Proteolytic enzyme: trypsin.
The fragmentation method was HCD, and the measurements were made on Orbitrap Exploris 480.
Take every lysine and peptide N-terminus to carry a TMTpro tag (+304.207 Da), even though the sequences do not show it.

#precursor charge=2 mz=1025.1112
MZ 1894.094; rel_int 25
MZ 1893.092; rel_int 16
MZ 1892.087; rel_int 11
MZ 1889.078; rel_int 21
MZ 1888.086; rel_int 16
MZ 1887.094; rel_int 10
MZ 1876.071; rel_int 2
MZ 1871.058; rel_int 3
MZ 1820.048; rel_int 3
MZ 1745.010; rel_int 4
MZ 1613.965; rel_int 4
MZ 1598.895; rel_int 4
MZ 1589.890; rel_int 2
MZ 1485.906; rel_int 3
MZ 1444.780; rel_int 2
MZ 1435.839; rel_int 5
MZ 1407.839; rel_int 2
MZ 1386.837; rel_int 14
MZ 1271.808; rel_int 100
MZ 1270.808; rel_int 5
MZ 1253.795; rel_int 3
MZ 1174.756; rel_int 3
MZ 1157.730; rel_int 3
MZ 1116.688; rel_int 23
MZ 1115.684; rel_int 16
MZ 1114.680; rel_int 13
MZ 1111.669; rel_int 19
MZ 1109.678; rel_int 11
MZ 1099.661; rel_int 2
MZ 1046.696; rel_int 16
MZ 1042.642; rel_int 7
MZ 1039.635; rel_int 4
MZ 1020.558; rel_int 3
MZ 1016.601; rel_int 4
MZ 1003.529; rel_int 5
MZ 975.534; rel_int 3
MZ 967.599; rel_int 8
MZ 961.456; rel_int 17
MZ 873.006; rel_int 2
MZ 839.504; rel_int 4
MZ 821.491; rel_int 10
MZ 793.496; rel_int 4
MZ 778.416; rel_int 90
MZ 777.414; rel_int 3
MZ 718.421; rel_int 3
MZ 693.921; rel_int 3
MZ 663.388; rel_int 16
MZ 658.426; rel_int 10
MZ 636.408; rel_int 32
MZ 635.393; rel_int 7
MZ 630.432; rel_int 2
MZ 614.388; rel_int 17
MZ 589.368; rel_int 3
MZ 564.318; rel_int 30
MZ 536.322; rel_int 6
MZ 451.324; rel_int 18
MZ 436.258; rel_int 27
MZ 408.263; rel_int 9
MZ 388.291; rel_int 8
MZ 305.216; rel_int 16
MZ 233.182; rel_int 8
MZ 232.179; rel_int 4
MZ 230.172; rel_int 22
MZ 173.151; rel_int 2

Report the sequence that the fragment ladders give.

From precursor m/z 1025.1112 and charge 2+, the neutral mass comes to 2048.208 Da.

y ions, from the C-terminus, starting at water plus a proton (19.018):
y1 451.324: +432.306 = K(+304.21)
y2 614.388: +163.064 = Y
y3 1046.696: +432.308 = K(+304.21)
y4 1174.756: +128.060 = Q
y5 1271.808: +97.052 = P
y6 1386.837: +115.029 = D
y7 1485.906: +99.069 = V
y8 1613.965: +128.059 = Q
From the last y ion up to MH+: 435.25 = M with the terminal +304.21

From the N-terminus, the b series, with one proton (1.007) as its origin:
b1 436.258: +435.251 = M with the terminal +304.21
b2 564.318: +128.060 = Q
b3 663.388: +99.070 = V
b4 778.416: +115.028 = D
b6 1003.529: +225.113 = a gap that may be P + Q (this step gives no order)
b7 1435.839: +432.310 = K(+304.21)
b8 1598.895: +163.056 = Y
Last b ion to MH+ minus water: 432.31 = K(+304.21)

The peptide assignment is MQVDPQKYK, for which the calculated mass is 2048.191 Da.

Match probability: 0.99
Annotation: 1271.808: y5, 778.416: b4, 636.408: y5(2+), 564.318: b2, 436.258: b1, 451.324: y1, 614.388: y2, 305.216: intact tag, 1046.696: y3, 663.388: b3, 1386.837: y6, 821.491: int. PQKY, 658.426: int. PQK, 408.263: a1, 635.393: a3, 536.322: a2, 1003.529: b6, 1435.839: b7, 1016.601: precursor-NH3(2+), 1613.965: y8, 1598.895: b8, 1485.906: y7, 718.421: b7(2+), 1174.756: y4, 693.921: y6(2+), 1157.730: y4-NH3, 975.534: a6, 1407.839: a7